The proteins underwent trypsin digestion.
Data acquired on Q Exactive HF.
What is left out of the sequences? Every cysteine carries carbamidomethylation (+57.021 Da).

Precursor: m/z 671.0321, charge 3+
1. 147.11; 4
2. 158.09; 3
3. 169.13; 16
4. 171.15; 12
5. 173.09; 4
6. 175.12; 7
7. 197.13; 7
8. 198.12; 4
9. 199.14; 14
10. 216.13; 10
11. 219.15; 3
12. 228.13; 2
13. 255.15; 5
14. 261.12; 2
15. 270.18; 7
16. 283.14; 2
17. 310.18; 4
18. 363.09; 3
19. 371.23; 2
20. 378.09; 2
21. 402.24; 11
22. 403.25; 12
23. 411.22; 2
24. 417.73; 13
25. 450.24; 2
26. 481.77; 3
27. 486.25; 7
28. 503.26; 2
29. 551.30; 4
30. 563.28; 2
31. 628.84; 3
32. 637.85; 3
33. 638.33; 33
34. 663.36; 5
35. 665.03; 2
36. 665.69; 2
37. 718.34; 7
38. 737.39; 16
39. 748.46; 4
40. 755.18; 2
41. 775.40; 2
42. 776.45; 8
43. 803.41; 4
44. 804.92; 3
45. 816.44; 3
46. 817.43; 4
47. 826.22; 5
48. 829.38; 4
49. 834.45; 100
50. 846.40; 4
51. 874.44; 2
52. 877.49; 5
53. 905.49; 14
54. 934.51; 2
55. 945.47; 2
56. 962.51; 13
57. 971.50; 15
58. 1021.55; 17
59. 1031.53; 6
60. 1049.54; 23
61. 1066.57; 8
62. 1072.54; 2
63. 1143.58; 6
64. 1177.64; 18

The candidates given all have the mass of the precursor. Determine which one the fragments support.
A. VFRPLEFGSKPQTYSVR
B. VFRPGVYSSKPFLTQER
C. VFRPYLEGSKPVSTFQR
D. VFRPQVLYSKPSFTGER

C, VFRPYLEGSKPVSTFQR. b and y ions matched: 3 for A, 3 for B, 17 for C and 3 for D.

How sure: confident
Peak labels: y1 +R = 175.12, y3 +FQ = 450.24, y4 +T = 551.30, y5 +S = 638.33, y6 +V = 737.39, y7 +P = 834.45, y7^2 = 417.73, y8^2 +K = 481.77, y14^2 = 804.92, b3 +VFR = 403.25, b5 +PY = 663.36, b6 +L = 776.45, b7 +E = 905.49, b8 +G = 962.51, b9 +S = 1049.54, b10 +K = 1177.64, b11^2 +P = 637.85, y7-H2O = 816.44, y7-NH3 = 817.43, b9-H2O = 1031.53, b11-H2O^2 = 628.84, a2 = 219.15, a6 = 748.46, a7 = 877.49, a8 = 934.51, a9 = 1021.55, precursor-H2O^3 = 665.03, internal-PV = 197.13, internal-SK-H2O = 198.12, internal-SK = 216.13